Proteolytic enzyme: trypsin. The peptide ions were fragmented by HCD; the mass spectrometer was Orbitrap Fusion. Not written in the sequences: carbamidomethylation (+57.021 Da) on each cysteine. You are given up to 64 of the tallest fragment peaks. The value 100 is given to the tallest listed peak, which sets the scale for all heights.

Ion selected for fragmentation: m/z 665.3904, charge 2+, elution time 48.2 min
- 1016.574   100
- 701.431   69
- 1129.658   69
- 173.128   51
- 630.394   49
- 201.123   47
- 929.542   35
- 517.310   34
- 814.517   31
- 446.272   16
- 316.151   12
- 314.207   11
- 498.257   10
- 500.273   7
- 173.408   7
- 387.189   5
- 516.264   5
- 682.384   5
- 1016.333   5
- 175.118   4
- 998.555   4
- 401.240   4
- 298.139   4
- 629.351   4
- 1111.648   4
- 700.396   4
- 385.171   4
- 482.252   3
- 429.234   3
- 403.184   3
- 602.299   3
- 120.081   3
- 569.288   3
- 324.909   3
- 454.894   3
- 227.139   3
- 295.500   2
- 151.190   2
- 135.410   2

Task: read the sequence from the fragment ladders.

Precursor m/z 665.3904 at 2+ works out to 1328.766 Da neutral mass.

The y-ion series, read from the C-terminus, with a start of 19.018 (water plus a proton):
y1 175.118: +156.100 = R
y? 446.272: +271.154 = a gap (residues unknown)
y? 517.310: +71.038 = A
y? 630.394: +113.084 = L/I
y? 701.431: +71.037 = A
y? 814.517: +113.086 = L/I
y? 929.542: +115.025 = D
y? 1016.574: +87.032 = S
y? 1129.658: +113.084 = L/I
Taking the last y ion from MH+ leaves 200.12 = a gap (could be L/I + S, or T + V, in either order)

We read the b series from the N-terminus, starting from a proton (1.007):
b2 201.123: +200.116 = a gap (could be L/I + S, or T + V, in either order)
b3 314.207: +113.084 = L/I
b4 401.240: +87.033 = S
b5 516.264: +115.024 = D
b6 629.351: +113.087 = L/I

Reading, N- to C-terminus: {200.116}LSDLALA{271.154}R (unresolved stretches are given as masses). L = Leu or Ile.

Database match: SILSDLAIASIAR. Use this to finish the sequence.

200.116 Da is SI, whose residues add up to 200.116.
271.154 Da is SIA, whose residues add up to 271.153.
Peptide mass: 1328.766 Da (calculated).

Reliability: 99%
Explained peaks:
y_1 175.118
y_4 446.272
y_5 517.310
y_6 630.394
y_7 701.431
y_8 814.517
y_9 929.542
y_10 1016.574
y_11 1129.658
b_2 201.123
b_3 314.207
b_4 401.240
b_5 516.264
b_6 629.351
y_10-H2O 998.555
y_10-NH3++ 500.273
y_11-H2O 1111.648
b_5-H2O 498.257
b_7-H2O 682.384
a_2 173.128
int. LSD-H2O 298.139
int. LSD 316.151
int. SDLA 387.189
int. ILSD 429.234